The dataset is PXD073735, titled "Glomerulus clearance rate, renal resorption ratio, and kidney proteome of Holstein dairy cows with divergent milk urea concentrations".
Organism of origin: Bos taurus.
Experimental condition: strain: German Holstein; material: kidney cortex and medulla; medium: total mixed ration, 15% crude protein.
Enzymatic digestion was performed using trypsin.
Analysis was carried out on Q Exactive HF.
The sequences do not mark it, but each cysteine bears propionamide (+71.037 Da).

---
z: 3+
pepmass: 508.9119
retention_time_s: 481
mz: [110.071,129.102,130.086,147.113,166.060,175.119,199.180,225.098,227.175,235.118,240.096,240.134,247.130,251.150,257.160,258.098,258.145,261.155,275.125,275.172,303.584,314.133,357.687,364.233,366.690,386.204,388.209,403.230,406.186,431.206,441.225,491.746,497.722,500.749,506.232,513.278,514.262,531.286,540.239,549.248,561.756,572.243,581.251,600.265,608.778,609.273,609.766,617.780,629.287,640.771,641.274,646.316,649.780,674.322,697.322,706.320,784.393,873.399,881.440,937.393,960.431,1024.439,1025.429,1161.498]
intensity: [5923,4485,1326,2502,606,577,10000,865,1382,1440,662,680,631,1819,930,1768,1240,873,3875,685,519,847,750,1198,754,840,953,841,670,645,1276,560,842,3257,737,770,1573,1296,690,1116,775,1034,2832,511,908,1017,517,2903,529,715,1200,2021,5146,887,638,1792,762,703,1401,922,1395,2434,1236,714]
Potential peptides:
#1 IIHHSGSM(ox)DQQQK [high, 99%]
PTMs: oxidation on M8
Formula: C62H101N21O22S
Calculated monoisotopic mass: 1523.7151 Da
Precursor error: -0.8 ppm
Matched intensity: 77%
Cleavages seen: 11 of 12
From protein: 1-phosphatidylinositol 4,5-bisphosphate phosphodiesterase delta-1 (PLCD1, P10895)
Position in protein: 128-140
Species: Bos taurus
Neutral mass: 1523.714 Da
Order not fixed by the main ion series: G6-S7
Assigned peaks: a2 199.18, immonium H 110.07, y11++ 649.78, y1-H2O 129.10, internal-HH 275.13, y11-CH4SO++ 617.78, y10++ 581.25, y1 147.11, y9 1024.44, y5 646.32, b4++ 251.15, y12++ 706.32, y4-NH3 514.26, y9-CH4SO 960.43, b2 227.18, y1-NH3 130.09, y4 531.29, y2-NH3 258.15, y11-NH3++ 641.27, b3 364.23, y10-CH4SO++ 549.25, y10-H2O++ 572.24, internal-IHH 388.21, y2-H2O 257.16, y8 937.39, y12-CH4SO++ 674.32, internal-HS 225.10, b9++ 497.72, y3 403.23, y3-NH3 386.20, b10++ 561.76, y4-H2O 513.28, b7++ 366.69, b7-H2O++ 357.69, y11-H2O++ 640.77, y10 1161.50, y2 275.17, b8-H2O++ 431.21, y12-H2O++ 697.32, internal-HH-CO 247.13, y5-NH3 629.29